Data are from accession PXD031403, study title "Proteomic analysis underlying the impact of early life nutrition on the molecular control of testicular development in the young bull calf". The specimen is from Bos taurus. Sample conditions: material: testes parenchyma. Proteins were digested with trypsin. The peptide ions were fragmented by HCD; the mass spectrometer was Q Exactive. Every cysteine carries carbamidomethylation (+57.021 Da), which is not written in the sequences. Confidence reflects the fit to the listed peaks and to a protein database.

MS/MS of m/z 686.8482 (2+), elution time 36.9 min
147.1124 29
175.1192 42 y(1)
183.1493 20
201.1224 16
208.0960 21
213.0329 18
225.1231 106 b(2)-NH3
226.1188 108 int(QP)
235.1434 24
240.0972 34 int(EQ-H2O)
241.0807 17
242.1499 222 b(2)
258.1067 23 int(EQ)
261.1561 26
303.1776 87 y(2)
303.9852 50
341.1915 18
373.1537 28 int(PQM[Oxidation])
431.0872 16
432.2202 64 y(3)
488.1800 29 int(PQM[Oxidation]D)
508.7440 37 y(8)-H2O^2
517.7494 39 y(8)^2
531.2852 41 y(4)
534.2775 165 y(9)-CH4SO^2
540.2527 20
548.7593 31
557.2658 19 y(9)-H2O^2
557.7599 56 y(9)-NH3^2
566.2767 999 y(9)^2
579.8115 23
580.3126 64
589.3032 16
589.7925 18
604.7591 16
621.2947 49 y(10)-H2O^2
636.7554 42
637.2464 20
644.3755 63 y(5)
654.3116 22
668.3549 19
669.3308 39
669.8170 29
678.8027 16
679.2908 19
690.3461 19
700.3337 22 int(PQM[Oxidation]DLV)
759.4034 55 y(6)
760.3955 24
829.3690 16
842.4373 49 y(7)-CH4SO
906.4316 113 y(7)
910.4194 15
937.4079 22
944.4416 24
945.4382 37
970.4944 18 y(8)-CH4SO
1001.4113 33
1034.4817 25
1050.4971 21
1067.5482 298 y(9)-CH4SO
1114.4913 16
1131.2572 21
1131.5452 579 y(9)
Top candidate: IQPQM[Oxidation]DLVEQR
Probability correct: 99%
Also possible: none
PTMs: oxidation on M5
Molecular formula: C57H97N17O20S
Monoisotopic mass: 1371.6816 Da
Precursor mass error: +0.1 ppm
Matched intensity: 78%
Cleavages seen: 9 of 10
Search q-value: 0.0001
Protein: protein-ribulosamine 3-kinase (FN3KRP, Q0P592)
Residues: 173-183